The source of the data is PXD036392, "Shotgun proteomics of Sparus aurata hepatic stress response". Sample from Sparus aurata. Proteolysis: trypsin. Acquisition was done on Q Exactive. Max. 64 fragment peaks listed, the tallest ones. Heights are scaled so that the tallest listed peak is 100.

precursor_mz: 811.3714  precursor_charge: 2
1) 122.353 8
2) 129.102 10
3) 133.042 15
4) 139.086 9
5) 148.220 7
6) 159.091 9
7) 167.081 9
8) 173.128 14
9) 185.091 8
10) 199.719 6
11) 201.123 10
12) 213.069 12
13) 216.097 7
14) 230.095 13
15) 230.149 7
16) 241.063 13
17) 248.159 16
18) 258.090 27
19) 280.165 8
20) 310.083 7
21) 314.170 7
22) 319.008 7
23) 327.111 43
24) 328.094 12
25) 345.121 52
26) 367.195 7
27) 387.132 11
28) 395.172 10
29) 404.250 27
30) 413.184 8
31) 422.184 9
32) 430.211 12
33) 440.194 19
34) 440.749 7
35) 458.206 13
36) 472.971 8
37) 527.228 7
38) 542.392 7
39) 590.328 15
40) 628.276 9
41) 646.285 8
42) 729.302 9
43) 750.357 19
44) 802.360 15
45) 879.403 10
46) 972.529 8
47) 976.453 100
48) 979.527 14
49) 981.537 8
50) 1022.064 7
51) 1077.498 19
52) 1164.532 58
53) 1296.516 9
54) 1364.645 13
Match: C(cam)PSLSTPEC(cam)WGVTK (prob. 0.99)
Molecular formula: C69H108N18O23S2 | Monoisotopic mass: 1620.7276 Da | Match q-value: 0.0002 | Measured neutral mass: 1620.728 Da
Peaks accounted for:
129.102,y1-18
133.042,a1
159.091,immonium W
167.081,internal PS-18
173.128,internal SL-28
185.091,internal PS
201.123,internal SL
230.095,a2
230.149,y2-18
248.159,y2
258.090,b2
327.111,b3-18
345.121,b3
387.132,internal PEC(cam)
404.250,y4
430.211,a4
440.194,b4-18
458.206,b4
527.228,b5-18
590.328,y5
628.276,b6-18
646.285,b6
729.302,internal PEC(cam)WGV
750.357,y6
802.360,precursor-18^2
879.403,y7
976.453,y8
1077.498,y9
1164.532,y10
1364.645,y12